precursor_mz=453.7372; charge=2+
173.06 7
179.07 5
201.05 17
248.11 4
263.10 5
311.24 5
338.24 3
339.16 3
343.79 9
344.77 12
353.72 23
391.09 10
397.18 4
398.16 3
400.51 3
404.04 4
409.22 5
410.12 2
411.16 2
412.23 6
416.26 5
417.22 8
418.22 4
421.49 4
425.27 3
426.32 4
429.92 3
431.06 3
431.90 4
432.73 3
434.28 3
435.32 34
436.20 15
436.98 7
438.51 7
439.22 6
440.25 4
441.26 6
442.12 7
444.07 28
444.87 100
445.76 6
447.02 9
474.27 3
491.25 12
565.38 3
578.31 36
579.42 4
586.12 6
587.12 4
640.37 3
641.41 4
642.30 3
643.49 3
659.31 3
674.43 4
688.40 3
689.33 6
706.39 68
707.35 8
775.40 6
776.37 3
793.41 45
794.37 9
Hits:
#1 ISQSGWTK | 99%
Modifications: none | Calculated mass: 905.4607 Da | Share of listed intensity explained: 60% | Bond coverage: 6 of 7 | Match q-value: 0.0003 | Protein: Cell surface protein cwp10 (cwp10, Q183N2) | Organism: Clostridioides difficile | Precursor neutral mass: 905.460 Da | Stretches of unproven order: T7-K8
Fragment ions: a2 at 173.06 | b2 at 201.05 | y2 at 248.11 | b3-H2O at 311.24 | y6-H2O++ at 344.77 | y6++ at 353.72 | y3-NH3 at 417.22 | y3 at 434.28 | prec-H2O++ at 444.87 | y4-NH3 at 474.27 | y4 at 491.25 | y5 at 578.31 | y5 isotope at 579.42 | b6-H2O at 641.41 | b6 at 659.31 | y6-H2O at 688.40 | y6-NH3 at 689.33 | y6 at 706.39 | y6 isotope at 707.35 | y7-H2O at 775.40 | y7 at 793.41 | y7 isotope at 794.37

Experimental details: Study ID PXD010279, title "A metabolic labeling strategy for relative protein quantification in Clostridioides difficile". Sample from Clostridioides difficile 630. The study establishes 15N metabolic labeling for relative protein quantification in Clostridioides difficile 630Δerm. Cytosolic proteomes of cells grown in complex medium (BHI) and two minimal media (CDMM, CDCM), harvested in late exponential and early stationary phase in biological triplicates, were spiked with a 15N-labelled heavy standard and compared with label-free quantification (NSAF, LFQ). Enzyme used for proteolysis: trypsin. Spectra were acquired by CID fragmentation; the instrument was LTQ Orbitrap Velos. MS2 resolution: low (0.5 m/z tolerance).